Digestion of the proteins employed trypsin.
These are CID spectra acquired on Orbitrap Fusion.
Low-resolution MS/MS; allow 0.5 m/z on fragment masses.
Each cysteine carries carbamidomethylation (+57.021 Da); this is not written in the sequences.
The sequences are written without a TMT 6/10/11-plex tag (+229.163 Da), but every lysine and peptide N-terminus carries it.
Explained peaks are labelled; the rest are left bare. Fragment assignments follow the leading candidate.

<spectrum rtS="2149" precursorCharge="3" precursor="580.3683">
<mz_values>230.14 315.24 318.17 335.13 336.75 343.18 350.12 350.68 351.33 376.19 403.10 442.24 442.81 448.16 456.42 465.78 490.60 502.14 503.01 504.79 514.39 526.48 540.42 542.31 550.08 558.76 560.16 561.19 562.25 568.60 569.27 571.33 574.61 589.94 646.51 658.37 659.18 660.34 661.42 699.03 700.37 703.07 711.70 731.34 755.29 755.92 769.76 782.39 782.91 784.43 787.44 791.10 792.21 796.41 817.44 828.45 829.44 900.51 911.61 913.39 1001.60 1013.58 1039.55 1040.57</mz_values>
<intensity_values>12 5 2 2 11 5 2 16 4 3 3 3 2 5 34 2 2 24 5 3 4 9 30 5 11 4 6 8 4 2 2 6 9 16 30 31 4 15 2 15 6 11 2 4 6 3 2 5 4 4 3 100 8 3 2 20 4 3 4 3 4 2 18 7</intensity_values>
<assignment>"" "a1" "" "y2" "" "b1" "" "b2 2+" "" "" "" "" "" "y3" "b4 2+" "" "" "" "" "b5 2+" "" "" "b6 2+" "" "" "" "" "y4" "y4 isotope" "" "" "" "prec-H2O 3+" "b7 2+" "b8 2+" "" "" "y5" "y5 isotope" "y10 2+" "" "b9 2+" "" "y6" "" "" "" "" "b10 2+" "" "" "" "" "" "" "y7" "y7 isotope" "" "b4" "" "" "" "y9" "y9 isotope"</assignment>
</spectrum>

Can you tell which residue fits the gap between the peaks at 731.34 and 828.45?
A residue mass of 97.05, that of proline (P), matches the observed gap of 97.11.

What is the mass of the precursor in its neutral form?
Applying (m/z − 1.00728) × 3 yields 1738.083 Da.

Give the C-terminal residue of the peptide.
R, that is, arginine.

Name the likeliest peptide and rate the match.
LKPNPAVLICR
Match probability: 0.99